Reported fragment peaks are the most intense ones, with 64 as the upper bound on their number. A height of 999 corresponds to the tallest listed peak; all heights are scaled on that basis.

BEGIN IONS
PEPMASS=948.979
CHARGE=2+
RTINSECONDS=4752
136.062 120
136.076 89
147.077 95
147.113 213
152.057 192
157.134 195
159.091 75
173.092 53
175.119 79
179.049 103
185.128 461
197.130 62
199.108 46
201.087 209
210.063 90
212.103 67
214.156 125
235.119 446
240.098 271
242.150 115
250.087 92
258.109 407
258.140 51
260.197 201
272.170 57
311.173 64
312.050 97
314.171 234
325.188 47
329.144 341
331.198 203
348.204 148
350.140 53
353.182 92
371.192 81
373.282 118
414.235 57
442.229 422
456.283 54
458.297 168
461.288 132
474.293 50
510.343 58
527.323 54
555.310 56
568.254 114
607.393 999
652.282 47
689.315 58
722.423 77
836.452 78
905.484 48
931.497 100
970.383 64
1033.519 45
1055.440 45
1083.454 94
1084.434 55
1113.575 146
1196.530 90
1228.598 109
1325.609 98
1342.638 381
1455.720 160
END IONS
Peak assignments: 136.076 = immonium Y, 147.113 = y1, 157.134 = a2, 173.092 = internal AE-CO, 185.128 = b2, 201.087 = internal AE, 214.156 = internal QI-CO, 235.119 = internal PH, 240.098 = internal EQ-H2O, 242.150 = internal QI, 258.109 = internal EQ, 260.197 = y2, 314.171 = b3, 329.144 = internal AEQ, 348.204 = internal PHI, 353.182 = internal EQI-H2O, 371.192 = internal EQI, 373.282 = y3, 414.235 = a4, 442.229 = b4, 461.288 = internal PHII, 510.343 = y4, 555.310 = b5, 607.393 = y5, 722.423 = y6, 1113.575 = y9, 1228.598 = y10, 1325.609 = y11-NH3, 1342.638 = y11, 1455.720 = y12
Candidates: {"IAEQINDYNNDPHIIK": "99%"}
Mods: none
Matched intensity: 70%
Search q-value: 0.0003
Organism: Caenorhabditis elegans
Order not shown by the fragments: I1-A2, Y8-N10

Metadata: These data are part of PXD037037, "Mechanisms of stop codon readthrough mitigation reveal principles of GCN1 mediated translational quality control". The study's record names Caenorhabditis elegans and Homo sapiens. Protein digestion was performed with trypsin. Fragmentation was carried out by HCD, with Q Exactive HF as the instrument.